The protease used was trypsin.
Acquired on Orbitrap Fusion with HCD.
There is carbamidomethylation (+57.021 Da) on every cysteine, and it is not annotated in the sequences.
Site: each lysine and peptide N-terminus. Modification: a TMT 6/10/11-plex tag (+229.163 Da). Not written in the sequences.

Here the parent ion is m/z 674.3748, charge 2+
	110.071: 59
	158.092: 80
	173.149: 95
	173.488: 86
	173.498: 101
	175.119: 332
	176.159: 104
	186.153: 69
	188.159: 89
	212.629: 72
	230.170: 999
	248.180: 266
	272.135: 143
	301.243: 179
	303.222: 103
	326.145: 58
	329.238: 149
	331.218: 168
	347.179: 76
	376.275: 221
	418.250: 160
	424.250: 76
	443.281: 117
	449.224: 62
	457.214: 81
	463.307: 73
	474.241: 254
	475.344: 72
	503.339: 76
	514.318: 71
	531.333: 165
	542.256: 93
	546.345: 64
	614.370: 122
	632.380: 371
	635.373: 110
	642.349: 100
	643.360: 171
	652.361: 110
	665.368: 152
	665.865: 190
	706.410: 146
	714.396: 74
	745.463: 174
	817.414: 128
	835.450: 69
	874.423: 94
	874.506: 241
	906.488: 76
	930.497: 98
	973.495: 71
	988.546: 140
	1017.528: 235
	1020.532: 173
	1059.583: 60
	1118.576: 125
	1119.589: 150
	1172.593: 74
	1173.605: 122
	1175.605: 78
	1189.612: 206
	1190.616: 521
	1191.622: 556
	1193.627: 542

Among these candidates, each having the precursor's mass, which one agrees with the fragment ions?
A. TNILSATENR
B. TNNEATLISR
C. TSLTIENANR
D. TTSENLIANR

Candidate C, TSLTIENANR. Number of matched b and y ions: 4 for A, 3 for B, 13 for C and 5 for D.

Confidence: 99%
Fragment matches:
- 158.09: y1-NH3
- 175.12: y1
- 230.17: intact tag
- 272.14: y2-NH3
- 303.22: a1
- 331.22: b1
- 418.25: b2
- 457.21: y4-NH3
- 474.24: y4
- 503.34: a3
- 531.33: b3
- 614.37: b4-H2O
- 632.38: b4
- 665.37: precursor-H2O++
- 665.87: precursor-NH3++
- 745.46: b5
- 817.41: y7
- 874.51: b6
- 930.50: y8
- 988.55: b7
- 1017.53: y9
- 1059.58: b8
Likely also present: VNAEACVK, charge 2, m/z 674.89; its peaks: y1 376.28, b2 443.28, y2 475.34, b3 514.32, y3 635.37, b4 643.36, y4 706.41, b5 714.40, y5 835.45, b6 874.42, y6 906.49, b7 973.50, y7 1020.53